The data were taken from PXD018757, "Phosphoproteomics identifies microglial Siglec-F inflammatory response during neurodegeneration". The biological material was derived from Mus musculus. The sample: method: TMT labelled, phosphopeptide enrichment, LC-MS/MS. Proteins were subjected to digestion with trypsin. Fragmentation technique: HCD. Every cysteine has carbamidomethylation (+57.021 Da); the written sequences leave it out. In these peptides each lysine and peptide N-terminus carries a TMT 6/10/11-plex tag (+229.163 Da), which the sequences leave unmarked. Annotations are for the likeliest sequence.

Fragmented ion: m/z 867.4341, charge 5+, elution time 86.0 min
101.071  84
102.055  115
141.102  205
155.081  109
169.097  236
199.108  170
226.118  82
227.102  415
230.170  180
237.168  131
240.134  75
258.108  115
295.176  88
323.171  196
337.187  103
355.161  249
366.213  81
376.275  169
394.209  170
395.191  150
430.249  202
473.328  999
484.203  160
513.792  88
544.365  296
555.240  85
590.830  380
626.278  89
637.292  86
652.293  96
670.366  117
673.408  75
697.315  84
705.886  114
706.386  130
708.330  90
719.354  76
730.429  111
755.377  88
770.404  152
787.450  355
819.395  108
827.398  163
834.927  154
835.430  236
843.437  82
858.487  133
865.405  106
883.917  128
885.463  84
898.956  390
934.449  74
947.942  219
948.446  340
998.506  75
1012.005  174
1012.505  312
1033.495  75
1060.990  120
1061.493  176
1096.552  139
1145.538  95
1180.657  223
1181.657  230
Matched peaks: 473.328 (y2) | 227.102 (internal EP) | 898.956 (b13-H3PO4^2) | 590.830 (y11^2) | 787.450 (y6) | 948.446 (b13^2 M+1) | 1012.505 (b15-H3PO4^2 M+1) | 544.365 (y3) | 355.161 (internal EQP) | 835.430 (b12-H3PO4^2 M+1) | 169.097 (internal PA) | 1181.657 (y11 M+1) | 1180.657 (y11) | 947.942 (b13^2) | 141.102 (internal PA-CO) | 430.249 (b2) | 323.171 (internal APGP) | 230.170 (cleaved tag) | 1061.493 (b15^2 M+1) | 1012.005 (b15-H3PO4^2) | 199.108 (internal EP-CO) | 394.209 (internal PGPAA) | 376.275 (y1) | 484.203 (internal EEQP) | 834.927 (b12-H3PO4^2) | 770.404 (b11-H3PO4^2) | 395.191 (internal PEPA) | 858.487 (y7) | 237.168 (y2^2) | 706.386 (b10-H3PO4^2 M+1) | 883.917 (b12^2) | 1060.990 (b15^2) | 670.366 (b9-H3PO4^2) | 102.055 (imm. E) | 258.108 (internal EQ) | 705.886 (b10-H3PO4^2) | 730.429 (y5) | 155.081 (internal PG) | 819.395 (b11^2) | 337.187 (internal PAPA) | 652.293 (internal PAPEQE) | 626.278 (internal PEQEAA) | 513.792 (y9^2) | 555.240 (internal PEQEA) | 101.071 (imm. Q) | 226.118 (internal QP) | 719.354 (b9^2) | 673.408 (y4) | 240.134 (internal APA)
Matches:
* AEPEKS[Phospho]EGAAEEQPEPAPAPEQEAAAPGPAAGGEAPK (probable, 90%)
PTMs: phosphorylation on S6; Calculated mass: 4332.1044 Da; Bond coverage: 15 of 36; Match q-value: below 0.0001; Precursor neutral mass: 4332.134 Da; Order taken from the database: A1-E2, P3-A9, A10-E11, P14-E15, P16-A26, P27-G28, P29-A30